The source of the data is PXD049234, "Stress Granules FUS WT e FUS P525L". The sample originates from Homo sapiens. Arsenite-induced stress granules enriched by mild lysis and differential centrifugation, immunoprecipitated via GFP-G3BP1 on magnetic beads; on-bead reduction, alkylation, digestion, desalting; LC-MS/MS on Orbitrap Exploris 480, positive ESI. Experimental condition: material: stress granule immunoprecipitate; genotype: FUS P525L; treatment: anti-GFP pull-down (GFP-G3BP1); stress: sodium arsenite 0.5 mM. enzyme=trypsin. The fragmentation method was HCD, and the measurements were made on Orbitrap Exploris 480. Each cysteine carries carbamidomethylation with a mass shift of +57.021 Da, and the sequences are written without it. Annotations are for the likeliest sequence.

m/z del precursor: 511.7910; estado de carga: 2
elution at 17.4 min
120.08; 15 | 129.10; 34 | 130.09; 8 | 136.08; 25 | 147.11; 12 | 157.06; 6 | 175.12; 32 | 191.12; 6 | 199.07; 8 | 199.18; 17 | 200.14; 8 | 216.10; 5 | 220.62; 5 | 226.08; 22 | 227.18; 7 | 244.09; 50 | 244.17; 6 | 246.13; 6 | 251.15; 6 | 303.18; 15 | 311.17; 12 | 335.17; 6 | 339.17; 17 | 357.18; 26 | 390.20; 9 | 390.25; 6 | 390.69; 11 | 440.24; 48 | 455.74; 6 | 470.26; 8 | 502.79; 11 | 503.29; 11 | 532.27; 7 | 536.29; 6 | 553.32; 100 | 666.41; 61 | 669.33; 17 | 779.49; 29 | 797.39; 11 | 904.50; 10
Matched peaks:
175.12 y1 +R
303.18 y2 +Q
440.24 y3 +H
553.32 y4 +I
666.41 y5 +I
779.49 y6 +L
390.25 y6 2+
244.09 b2 +EN
357.18 b3 +L
470.26 b4 +I
536.29 y4-NH3
226.08 b2-H2O
339.17 b3-H2O
216.10 a2
502.79 parent-H2O 2+
199.18 internal LI-CO
227.18 internal LI
251.15 internal IH
503.29 parent-H2O 2+ 13C
ID: ENLIIHQR (0.99)
Calculated monoisotopic mass: 1021.5669 Da | Error: +0.6 ppm | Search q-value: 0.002 | From protein: Zinc finger protein 260 (ZNF260, Q3ZCT1) | Position in protein: 205-212 | Taxon: Homo sapiens | Measured neutral mass: 1021.567 Da | Residues the ladder does not order: E1-N2